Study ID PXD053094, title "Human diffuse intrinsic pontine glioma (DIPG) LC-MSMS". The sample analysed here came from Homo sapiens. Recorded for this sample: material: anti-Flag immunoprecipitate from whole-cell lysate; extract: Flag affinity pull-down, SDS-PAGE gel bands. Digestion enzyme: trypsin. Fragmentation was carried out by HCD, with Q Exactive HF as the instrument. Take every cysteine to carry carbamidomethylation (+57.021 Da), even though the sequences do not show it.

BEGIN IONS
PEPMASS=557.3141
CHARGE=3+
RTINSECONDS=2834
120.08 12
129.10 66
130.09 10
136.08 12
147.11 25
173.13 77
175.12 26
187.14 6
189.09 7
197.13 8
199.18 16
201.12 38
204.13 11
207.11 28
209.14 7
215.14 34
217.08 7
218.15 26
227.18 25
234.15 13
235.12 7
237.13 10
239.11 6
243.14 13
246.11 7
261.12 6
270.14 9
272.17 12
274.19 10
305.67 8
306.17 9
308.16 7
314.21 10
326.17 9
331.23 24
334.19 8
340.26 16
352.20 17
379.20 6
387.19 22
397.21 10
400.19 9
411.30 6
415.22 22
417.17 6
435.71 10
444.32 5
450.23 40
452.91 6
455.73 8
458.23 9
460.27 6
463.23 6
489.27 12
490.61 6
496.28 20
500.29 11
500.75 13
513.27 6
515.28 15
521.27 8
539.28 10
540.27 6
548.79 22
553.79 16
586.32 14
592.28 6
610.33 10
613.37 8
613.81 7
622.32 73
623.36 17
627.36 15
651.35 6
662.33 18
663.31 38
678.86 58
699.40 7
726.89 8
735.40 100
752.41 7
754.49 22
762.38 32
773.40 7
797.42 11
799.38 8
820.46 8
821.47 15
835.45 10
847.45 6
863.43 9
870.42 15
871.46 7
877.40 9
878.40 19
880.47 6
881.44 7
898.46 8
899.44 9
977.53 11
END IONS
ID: TVIIHDRPDITHPR
Confidence in the match: 99%
Modified residues: none; Formula: C73H120N24O21; Theoretical neutral mass: 1668.9060 Da; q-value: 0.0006; Protein match: SAFB-like transcription modulator (SLTM, Q9NWH9); Location: 855-868; Species: Homo sapiens; Residues the ladder does not order: T1-V2, P8-D9, I10-H12
Identified fragments:
- 175.12: y1 +R
- 272.17: y2 +P
- 623.36: y5 +ITH
- 835.45: y7 +PD
- 496.28: y8^2+ +R
- 553.79: y9^2+ +D
- 622.32: y10^2+ +H
- 678.86: y11^2+ +I
- 452.91: y11^3+
- 735.40: y12^2+ +I
- 490.61: y12^3+
- 201.12: b2 +TV
- 613.81: y10-NH3^2+
- 726.89: y12-NH3^2+
- 173.13: a2
- 326.17: int(PDI)
- 334.19: int(ITH-H2O)
- 352.20: int(ITH)